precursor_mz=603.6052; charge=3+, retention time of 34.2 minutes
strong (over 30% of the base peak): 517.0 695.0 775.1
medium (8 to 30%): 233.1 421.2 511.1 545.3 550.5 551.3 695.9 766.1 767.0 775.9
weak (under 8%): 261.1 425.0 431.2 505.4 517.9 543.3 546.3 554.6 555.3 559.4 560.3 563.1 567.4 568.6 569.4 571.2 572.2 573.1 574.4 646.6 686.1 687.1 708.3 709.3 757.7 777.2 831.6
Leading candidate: FLC[Carbamidomethyl]PC[Propionamide]HGSQYNAQGR - probable, 85%; else something unlisted - unlikely, 15%
Modified residues: carbamidomethylation on C3 and propionamide on C5
Error: +3.0 ppm
Bonds covered: 6 of 14
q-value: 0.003
Residues the ladder does not order: P4-C5, H6-Q9, N11-R15
Explained peaks: 775.1: y13²⁺ | 695.0: y12²⁺ | 517.0: y13³⁺ | 551.3: b9²⁺ | 421.2: b3 | 545.3: y5 | 233.1: a2 | 831.6: y14²⁺ | 708.3: y6 | 559.4: y10²⁺ | 261.1: b2 | 709.3: y6 M+1 | 546.3: y5 M+1

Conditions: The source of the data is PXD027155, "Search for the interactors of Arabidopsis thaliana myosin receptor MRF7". Biological source: Arabidopsis thaliana. The sample: strain: Col-0; material: whole seedlings; genotype: overexpression of GFP-MRF7; treatment: GFP-Trap pull-down; time: 2 weeks; medium: half-strength MS agar; extract: GFP-Trap co-immunoprecipitate, in-gel trypsin digest. Protease for the digest: trypsin. Recorded with CID fragmentation (instrument: LTQ Orbitrap Velos). Low-resolution MS/MS; allow 0.5 m/z on fragment masses.